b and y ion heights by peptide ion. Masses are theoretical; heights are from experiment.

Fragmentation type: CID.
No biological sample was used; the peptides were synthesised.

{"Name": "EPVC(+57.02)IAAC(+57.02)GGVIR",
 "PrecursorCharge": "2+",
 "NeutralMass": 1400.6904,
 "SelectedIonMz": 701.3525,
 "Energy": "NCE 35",
 "ms2": [[227.103, 1, "b2+"], [288.203, 12, "y2+"], [326.171, 1, "b3+"], [331.176, 2, "y6++"], [387.271, 6, "y3+"], [402.213, 1, "y8++"], [444.293, 9, "y4+"], [486.202, 3, "b4+"], [501.314, 32, "y5+"], [538.771, 14, "y10++"], [588.305, 13, "y11++"], [599.286, 7, "b5+"], [636.831, 5, "y12++"], [661.345, 47, "y6+"], [670.323, 12, "b6+"], [732.382, 57, "y7+"], [741.360, 5, "b7+"], [803.419, 100, "y8+"], [901.391, 2, "b8+"], [916.503, 20, "y9+"], [958.412, 2, "b9+"], [1015.434, 1, "b10+"], [1076.534, 9, "y10+"], [1114.502, 1, "b11+"], [1175.602, 2, "y11+"], [1227.586, 3, "b12+"], [1272.655, 2, "y12+"]]}

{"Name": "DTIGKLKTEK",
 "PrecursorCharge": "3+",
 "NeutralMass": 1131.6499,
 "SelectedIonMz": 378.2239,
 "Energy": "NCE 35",
 "ms2": [[147.113, 3, "y1+"], [189.105, 13, "y3++"], [217.082, 11, "b2+"], [253.153, 1, "y4++"], [258.145, 1, "b5++"], [276.155, 1, "y2+"], [309.695, 1, "y5++"], [314.687, 1, "b6++"], [330.166, 1, "b3+"], [387.187, 1, "b4+"], [402.253, 35, "y7++"], [429.258, 1, "b8++"], [458.795, 100, "y8++"], [493.779, 5, "b9++"], [505.298, 1, "y4+"], [509.319, 3, "y9++"], [515.282, 1, "b5+"], [618.382, 2, "y5+"], [628.366, 1, "b6+"], [746.477, 1, "y6+"], [756.461, 1, "b7+"], [803.499, 1, "y7+"]]}

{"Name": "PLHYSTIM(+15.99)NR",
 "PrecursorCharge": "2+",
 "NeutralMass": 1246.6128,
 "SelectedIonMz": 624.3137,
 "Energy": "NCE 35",
 "ms2": [[175.119, 1, "y1+"], [211.144, 1, "b2+"], [289.162, 1, "y2+"], [325.668, 1, "y5++"], [348.203, 12, "b3+"], [350.177, 1, "b6++"], [406.719, 1, "b7++"], [436.197, 4, "y3+"], [480.236, 1, "b8++"], [511.266, 14, "b4+"], [519.245, 100, "y8++"], [549.281, 7, "y4+"], [575.787, 7, "y9++"], [598.298, 5, "b5+"], [650.329, 9, "y5+"], [699.346, 2, "b6+"], [737.361, 32, "y6+"], [812.430, 11, "b7+"], [900.424, 35, "y7+"], [959.466, 1, "b8+"], [1037.483, 9, "y8+"], [1073.508, 1, "b9+"], [1150.567, 1, "y9+"]]}

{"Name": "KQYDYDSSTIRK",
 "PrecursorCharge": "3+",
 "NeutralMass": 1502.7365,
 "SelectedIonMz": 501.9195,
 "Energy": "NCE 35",
 "ms2": [[147.113, 2, "y1+"], [257.161, 3, "b2+"], [259.176, 4, "y4++"], [268.129, 1, "b4++"], [302.692, 9, "y5++"], [303.214, 6, "y2+"], [346.208, 76, "y6++"], [403.722, 7, "y7++"], [407.174, 6, "b6++"], [416.298, 14, "y3+"], [420.224, 4, "b3+"], [450.690, 4, "b7++"], [485.254, 58, "y8++"], [494.206, 6, "b8++"], [517.346, 22, "y4+"], [535.251, 22, "b4+"], [542.767, 9, "y9++"], [601.272, 2, "b10++"], [604.378, 18, "y5+"], [624.299, 41, "y10++"], [679.323, 100, "b11++"], [688.328, 74, "y11++"], [691.410, 19, "y6+"], [698.314, 6, "b5+"], [806.437, 4, "y7+"], [813.341, 30, "b6+"], [900.373, 3, "b7+"], [969.500, 3, "y8+"], [987.405, 1, "b8+"], [1084.527, 1, "y9+"], [1088.453, 1, "b9+"], [1247.590, 1, "y10+"]]}

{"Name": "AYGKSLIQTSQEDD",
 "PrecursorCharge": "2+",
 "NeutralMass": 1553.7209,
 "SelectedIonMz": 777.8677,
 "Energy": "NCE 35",
 "ms2": [[235.108, 2, "b2+"], [249.072, 2, "y2+"], [292.129, 1, "b3+"], [367.216, 1, "b7++"], [378.114, 6, "y3+"], [420.224, 4, "b4+"], [431.245, 1, "b8++"], [506.173, 6, "y4+"], [507.256, 4, "b5+"], [525.285, 3, "b10++"], [589.314, 3, "b11++"], [593.205, 20, "y5+"], [620.340, 26, "b6+"], [632.307, 2, "y11++"], [653.836, 20, "b12++"], [660.818, 32, "y12++"], [694.253, 40, "y6+"], [711.349, 32, "b13++"], [733.424, 100, "b7+"], [742.349, 4, "y13++"], [822.311, 65, "y7+"], [861.483, 43, "b8+"], [935.395, 25, "y8+"], [962.531, 29, "b9+"], [1048.479, 4, "y9+"], [1049.563, 12, "b10+"], [1135.511, 8, "y10+"], [1177.621, 15, "b11+"], [1263.606, 4, "y11+"], [1306.664, 3, "b12+"], [1320.628, 8, "y12+"], [1421.691, 1, "b13+"]]}

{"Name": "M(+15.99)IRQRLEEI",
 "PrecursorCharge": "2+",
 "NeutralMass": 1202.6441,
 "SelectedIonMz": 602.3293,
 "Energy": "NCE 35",
 "ms2": [[261.127, 7, "b2+"], [261.145, 7, "y2+"], [273.147, 1, "b4++"], [330.190, 2, "y5++"], [351.197, 16, "b5++"], [390.187, 3, "y3+"], [394.219, 3, "y6++"], [407.739, 6, "b6++"], [417.228, 11, "b3+"], [472.261, 68, "b7++"], [472.270, 68, "y7++"], [503.271, 2, "y4+"], [536.782, 100, "b8++"], [545.286, 8, "b4+"], [659.372, 10, "y5+"], [701.388, 2, "b5+"], [787.431, 18, "y6+"], [814.472, 1, "b6+"], [943.514, 1, "b7+"], [943.532, 1, "y7+"], [1056.616, 3, "y8+"]]}

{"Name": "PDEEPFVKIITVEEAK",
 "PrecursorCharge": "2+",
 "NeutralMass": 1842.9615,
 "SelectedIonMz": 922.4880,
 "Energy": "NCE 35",
 "ms2": [[342.130, 8, "b3+"], [347.193, 4, "y3+"], [471.172, 31, "b4+"], [476.235, 10, "y4+"], [515.811, 1, "y9++"], [528.274, 1, "b9++"], [565.345, 2, "y10++"], [568.225, 4, "b5+"], [575.304, 6, "y5+"], [635.340, 1, "b11++"], [638.879, 1, "y11++"], [676.351, 22, "y6+"], [687.406, 54, "y12++"], [715.293, 7, "b6+"], [749.395, 2, "b13++"], [751.927, 12, "y13++"], [789.435, 26, "y7+"], [813.917, 7, "b14++"], [814.362, 34, "b7+"], [816.448, 100, "y14++"], [849.435, 9, "b15++"], [873.962, 16, "y15++"], [902.519, 38, "y8+"], [942.457, 6, "b8+"], [1030.614, 49, "y9+"], [1055.541, 12, "b9+"], [1129.683, 15, "y10+"], [1168.625, 17, "b10+"], [1269.672, 4, "b11+"], [1276.751, 7, "y11+"], [1368.741, 14, "b12+"], [1373.804, 87, "y12+"], [1497.784, 8, "b13+"], [1502.846, 5, "y13+"], [1626.826, 12, "b14+"], [1631.889, 1, "y14+"], [1697.863, 3, "b15+"], [1746.916, 1, "y15+"]]}

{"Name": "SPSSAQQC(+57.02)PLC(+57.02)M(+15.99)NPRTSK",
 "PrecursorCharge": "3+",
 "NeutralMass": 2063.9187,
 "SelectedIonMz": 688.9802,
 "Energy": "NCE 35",
 "ms2": [[234.145, 1, "y2+"], [246.150, 1, "y4++"], [272.124, 3, "b3+"], [294.677, 1, "y5++"], [335.193, 1, "y3+"], [351.698, 1, "y6++"], [359.156, 6, "b4+"], [425.216, 2, "y7++"], [430.193, 7, "b5+"], [491.294, 1, "y4+"], [505.231, 9, "y8++"], [558.252, 6, "b6+"], [561.773, 1, "y9++"], [588.346, 8, "y5+"], [610.300, 35, "y10++"], [690.315, 1, "y11++"], [702.389, 4, "y6+"], [754.344, 39, "y12++"], [818.374, 60, "y13++"], [846.341, 6, "b8+"], [849.425, 3, "y7+"], [853.892, 55, "y14++"], [865.874, 11, "b15++"], [897.408, 81, "y15++"], [940.924, 100, "y16++"], [943.394, 1, "b9+"], [959.914, 3, "b17++"], [1009.455, 6, "y8+"], [1056.478, 3, "b10+"], [1122.539, 1, "y9+"], [1216.509, 1, "b11+"], [1219.592, 3, "y10+"], [1363.544, 1, "b12+"], [1379.623, 1, "y11+"], [1477.587, 1, "b13+"]]}

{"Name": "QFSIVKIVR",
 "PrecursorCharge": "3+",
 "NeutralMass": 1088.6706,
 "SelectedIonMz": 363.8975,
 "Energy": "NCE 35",
 "ms2": [[137.597, 1, "y2++"], [175.119, 2, "y1+"], [194.139, 5, "y3++"], [258.187, 31, "y4++"], [274.187, 15, "y2+"], [276.134, 2, "b2+"], [307.721, 100, "y5++"], [352.211, 31, "b6++"], [364.263, 2, "y6++"], [387.271, 30, "y3+"], [407.779, 47, "y7++"], [408.753, 19, "b7++"], [458.287, 8, "b8++"], [476.250, 1, "b4+"], [481.313, 12, "y8++"], [515.366, 15, "y4+"], [575.319, 1, "b5+"], [614.435, 1, "y5+"], [703.414, 1, "b6+"], [727.519, 1, "y6+"]]}